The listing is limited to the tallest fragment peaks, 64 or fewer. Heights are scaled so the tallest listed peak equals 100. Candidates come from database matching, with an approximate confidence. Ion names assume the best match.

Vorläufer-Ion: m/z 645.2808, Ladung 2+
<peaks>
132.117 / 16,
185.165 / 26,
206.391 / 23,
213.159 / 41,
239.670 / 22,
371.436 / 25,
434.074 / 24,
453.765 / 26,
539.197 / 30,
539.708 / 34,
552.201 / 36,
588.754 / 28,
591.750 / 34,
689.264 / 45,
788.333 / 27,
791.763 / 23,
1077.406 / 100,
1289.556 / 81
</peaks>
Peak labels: 552.201: y4, 689.264: y5 +H, 788.333: y6 +V, 1077.406: y8 +EC[Carbamidomethyl], 539.197: y8 2+, 213.159: b2 +IV, 185.165: a2, 1289.556: prec
Ranking:
  IVEC[Carbamidomethyl]VHC[Carbamidomethyl]GC[Carbamidomethyl]R [0.90]
PTMs: carbamidomethylation on C4, carbamidomethylation on C7 and carbamidomethylation on C9 | Theoretical neutral mass: 1288.5475 Da | Error: -0.3 ppm | Protein match: Protein BUD31 homolog (LOC118264115, A0A2H1VBF8) | Measured neutral mass: 1288.547 Da

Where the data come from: Species listed for the study: Spodoptera frugiperda and Trichoplusia ni. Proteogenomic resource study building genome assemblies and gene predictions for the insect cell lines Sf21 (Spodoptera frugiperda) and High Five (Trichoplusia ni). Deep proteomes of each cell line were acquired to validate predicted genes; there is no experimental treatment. Proteins were digested with trypsin. The software merged each recognised isotope cluster into one peak at charge 1.